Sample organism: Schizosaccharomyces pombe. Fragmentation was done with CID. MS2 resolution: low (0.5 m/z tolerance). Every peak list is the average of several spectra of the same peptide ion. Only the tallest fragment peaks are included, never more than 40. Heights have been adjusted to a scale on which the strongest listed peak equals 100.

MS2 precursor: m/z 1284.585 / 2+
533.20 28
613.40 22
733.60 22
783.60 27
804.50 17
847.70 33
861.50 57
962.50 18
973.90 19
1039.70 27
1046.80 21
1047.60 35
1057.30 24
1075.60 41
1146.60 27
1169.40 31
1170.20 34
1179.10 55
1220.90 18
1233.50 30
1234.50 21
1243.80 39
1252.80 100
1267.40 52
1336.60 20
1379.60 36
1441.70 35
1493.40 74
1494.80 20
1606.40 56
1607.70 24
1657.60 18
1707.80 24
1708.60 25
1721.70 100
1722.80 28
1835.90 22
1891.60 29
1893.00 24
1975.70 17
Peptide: VIGM(ox)LM(ox)GIDINM(ox)NAGEGAAEEQEK
Estimated probability: 0.90
Modified residues: oxidation on M4, oxidation on M6 and oxidation on M12 | Calculated monoisotopic mass: 2567.1553 Da | Matched intensity: 48% | Bonds covered: 11 of 23 | Species: Schizosaccharomyces pombe
Fragment assignments: 533.20: y(4), 733.60: y(6), 804.50: y(7), 861.50: y(8), 1047.60: y(10), 1379.60: y(13), 1493.40: y(14), 1606.40: y(15), 1721.70: y(16), 1891.60: y(18), 847.70: b(8), 962.50: b(9), 1075.60: b(10), 1336.60: b(12), 1707.80: b(16), 1835.90: b(18), 1722.80: y(16) 13C